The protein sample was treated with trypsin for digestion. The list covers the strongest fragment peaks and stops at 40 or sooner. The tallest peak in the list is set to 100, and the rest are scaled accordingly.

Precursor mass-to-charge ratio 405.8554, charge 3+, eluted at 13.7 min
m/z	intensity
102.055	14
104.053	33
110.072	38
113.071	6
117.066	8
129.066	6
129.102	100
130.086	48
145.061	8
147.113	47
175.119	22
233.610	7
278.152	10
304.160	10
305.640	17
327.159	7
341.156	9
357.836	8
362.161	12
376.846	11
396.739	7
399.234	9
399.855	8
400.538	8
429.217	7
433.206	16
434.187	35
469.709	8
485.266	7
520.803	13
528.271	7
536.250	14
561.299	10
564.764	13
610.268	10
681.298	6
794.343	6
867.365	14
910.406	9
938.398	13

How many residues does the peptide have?
It contains 12 residues.

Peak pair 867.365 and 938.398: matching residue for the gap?
Peak-to-peak difference 71.033; matches alanine (A), residue mass 71.037.

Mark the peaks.
147.113 y1 | 278.152 y2 | 536.250 y10 2+ | 357.836 y10 3+ | 564.764 y11 2+ | 376.846 y11 3+ | 145.061 b2 | 610.268 b6 | 305.640 b6 2+ | 681.298 b7 | 341.156 b7 2+ | 867.365 b9 | 434.187 b9 2+ | 938.398 b10 | 469.709 b10 2+ | 129.102 y1-H2O | 130.086 y1-NH3 | 117.066 a2 | 910.406 a10 | 399.855 p-H2O 3+ | 129.066 int(GA) | 102.055 imm. E | 104.053 imm. M | 110.072 imm. H

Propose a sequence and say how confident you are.
- SGHRGDAEGAMK - 99%